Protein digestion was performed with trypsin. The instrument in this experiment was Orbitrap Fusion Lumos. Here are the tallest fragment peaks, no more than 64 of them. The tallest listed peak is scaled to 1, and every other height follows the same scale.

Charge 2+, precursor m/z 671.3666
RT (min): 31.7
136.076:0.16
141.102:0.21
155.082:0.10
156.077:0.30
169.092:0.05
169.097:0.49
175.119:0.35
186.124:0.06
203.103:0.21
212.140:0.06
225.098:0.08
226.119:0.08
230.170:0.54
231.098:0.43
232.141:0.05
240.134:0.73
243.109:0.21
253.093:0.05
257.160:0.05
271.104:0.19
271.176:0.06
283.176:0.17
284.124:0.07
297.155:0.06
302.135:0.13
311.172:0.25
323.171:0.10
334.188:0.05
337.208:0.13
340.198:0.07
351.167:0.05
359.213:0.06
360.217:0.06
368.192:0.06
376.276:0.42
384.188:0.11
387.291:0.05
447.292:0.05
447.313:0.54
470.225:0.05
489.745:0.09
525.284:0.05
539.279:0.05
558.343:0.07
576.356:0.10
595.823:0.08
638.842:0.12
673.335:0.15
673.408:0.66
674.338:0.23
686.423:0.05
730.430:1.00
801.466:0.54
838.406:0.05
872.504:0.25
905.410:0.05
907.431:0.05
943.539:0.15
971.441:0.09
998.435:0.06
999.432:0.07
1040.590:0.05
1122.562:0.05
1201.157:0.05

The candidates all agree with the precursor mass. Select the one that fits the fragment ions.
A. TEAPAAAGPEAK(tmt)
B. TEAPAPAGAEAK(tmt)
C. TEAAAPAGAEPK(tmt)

The peptide is TEAPAAAGPEAK(tmt) (A). Totals of matched b and y ions: 12 for A, 9 for B and 7 for C.

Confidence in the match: 0.99
Fragment annotation: 141.10 [internal-AP-CO]; 155.08 [internal-GP]; 169.10 [internal-AP]; 203.10 [a2]; 226.12 [internal-AGP]; 230.17 [cleaved tag]; 231.10 [b2]; 240.13 [internal-APA]; 284.12 [b3-H2O]; 297.16 [internal-AAGP]; 302.14 [b3]; 311.17 [internal-APAA]; 368.19 [internal-PAAAG]; 376.28 [y1]; 447.31 [y2]; 470.23 [b5]; 558.34 [y3-H2O]; 576.36 [y3]; 673.41 [y4]; 730.43 [y5]; 801.47 [y6]; 872.50 [y7]; 943.54 [y8]; 1040.59 [y9]